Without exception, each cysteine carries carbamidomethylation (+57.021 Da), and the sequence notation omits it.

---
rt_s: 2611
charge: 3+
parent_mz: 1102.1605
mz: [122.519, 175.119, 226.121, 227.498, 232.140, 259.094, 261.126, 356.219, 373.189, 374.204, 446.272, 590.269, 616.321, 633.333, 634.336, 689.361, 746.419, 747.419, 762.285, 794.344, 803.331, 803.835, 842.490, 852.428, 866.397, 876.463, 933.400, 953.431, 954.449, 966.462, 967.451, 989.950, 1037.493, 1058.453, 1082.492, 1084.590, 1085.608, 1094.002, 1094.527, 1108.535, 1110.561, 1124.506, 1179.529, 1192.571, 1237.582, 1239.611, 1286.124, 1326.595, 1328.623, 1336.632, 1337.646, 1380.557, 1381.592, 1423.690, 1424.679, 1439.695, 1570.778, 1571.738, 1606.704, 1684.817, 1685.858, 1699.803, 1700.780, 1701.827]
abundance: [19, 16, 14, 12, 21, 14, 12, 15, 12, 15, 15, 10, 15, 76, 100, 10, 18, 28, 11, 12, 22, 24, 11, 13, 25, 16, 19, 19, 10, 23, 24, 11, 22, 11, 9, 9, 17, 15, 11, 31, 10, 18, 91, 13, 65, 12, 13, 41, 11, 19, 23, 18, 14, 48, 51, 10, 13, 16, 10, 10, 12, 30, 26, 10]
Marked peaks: 175.119 y(1), 590.269 y(11)(2+), 794.344 b(13)-H2O(2+), 803.331 b(13)(2+), 803.835 b(13)(2+) iso1, 866.397 y(8), 933.400 b(15)(2+), 953.431 y(9), 954.449 y(17)-NH3(2+), 989.950 b(16)(2+), 1082.492 y(10), 1179.529 y(11), 1192.571 y(21)(2+), 1326.595 y(12), 1380.557 b(11), 1439.695 y(13), 1699.803 y(15)
Sequences that fit:
1. EAEEEFWHGQHPQPYIFPESPGGTSYER [0.90]
Mods: none | Molecular formula: C150H202N38O48 | Calculated monoisotopic mass: 3303.4534 Da | Intensity explained: 28% | Backbone bonds with an ion: 10 of 27 | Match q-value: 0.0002 | Species: Bos taurus | Measured neutral mass: 3303.460 Da
Apparently also in the isolation window: EMEENFSVEAANYQDTIGR/2 at m/z 1101.98, with 232.140 y(2), 446.272 y(4), 689.361 y(6), 852.428 y(7), 966.462 y(8), 1108.535 y(10), 1237.582 y(11), 1423.690 y(13)

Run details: Species sampled: Bos taurus. Recorded for this sample: strain: Holstein; material: rumen epithelium. For digestion, trypsin was used. These are HCD spectra acquired on Q Exactive HF.